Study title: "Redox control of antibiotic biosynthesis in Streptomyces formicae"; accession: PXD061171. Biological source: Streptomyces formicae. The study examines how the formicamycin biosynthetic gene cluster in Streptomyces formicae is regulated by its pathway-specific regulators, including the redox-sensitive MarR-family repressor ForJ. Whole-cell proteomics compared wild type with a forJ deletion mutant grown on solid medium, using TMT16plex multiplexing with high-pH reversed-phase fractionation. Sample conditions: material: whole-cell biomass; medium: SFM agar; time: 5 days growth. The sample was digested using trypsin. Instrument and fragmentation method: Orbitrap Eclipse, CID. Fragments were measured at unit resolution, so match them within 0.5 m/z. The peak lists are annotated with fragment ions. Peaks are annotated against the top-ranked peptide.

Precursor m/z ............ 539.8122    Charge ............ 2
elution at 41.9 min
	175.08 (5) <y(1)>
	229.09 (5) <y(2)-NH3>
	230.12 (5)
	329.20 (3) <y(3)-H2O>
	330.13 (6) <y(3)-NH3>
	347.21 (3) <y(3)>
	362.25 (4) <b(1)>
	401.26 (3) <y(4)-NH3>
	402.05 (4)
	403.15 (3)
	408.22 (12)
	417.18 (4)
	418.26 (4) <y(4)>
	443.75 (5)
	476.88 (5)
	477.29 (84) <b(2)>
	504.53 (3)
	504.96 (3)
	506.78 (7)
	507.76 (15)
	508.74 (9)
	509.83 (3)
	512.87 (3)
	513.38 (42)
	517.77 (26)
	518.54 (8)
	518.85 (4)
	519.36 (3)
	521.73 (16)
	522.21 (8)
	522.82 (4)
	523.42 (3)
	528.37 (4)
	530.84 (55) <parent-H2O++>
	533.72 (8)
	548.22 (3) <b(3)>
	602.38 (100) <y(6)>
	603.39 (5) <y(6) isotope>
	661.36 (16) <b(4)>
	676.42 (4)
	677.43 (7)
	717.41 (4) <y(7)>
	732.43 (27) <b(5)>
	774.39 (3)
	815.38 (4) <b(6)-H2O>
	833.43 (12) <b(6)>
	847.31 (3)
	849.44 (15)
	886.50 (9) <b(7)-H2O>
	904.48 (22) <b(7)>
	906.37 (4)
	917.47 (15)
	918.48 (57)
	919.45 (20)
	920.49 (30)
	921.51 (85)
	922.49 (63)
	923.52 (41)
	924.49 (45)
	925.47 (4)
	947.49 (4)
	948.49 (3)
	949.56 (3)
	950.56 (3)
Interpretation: [TMTpro]-GDALATAR - 99%
Formula: C39[13C]7H80N12[15N]2O15 | Calculated mass: 1077.6103 Da | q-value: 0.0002 | From protein: Cyclic pyranopterin monophosphate synthase (moaC, A0A291Q9M5) | Protein positions: 66-73 | Taxon: Streptomyces formicae | Residues whose order the peaks leave open: none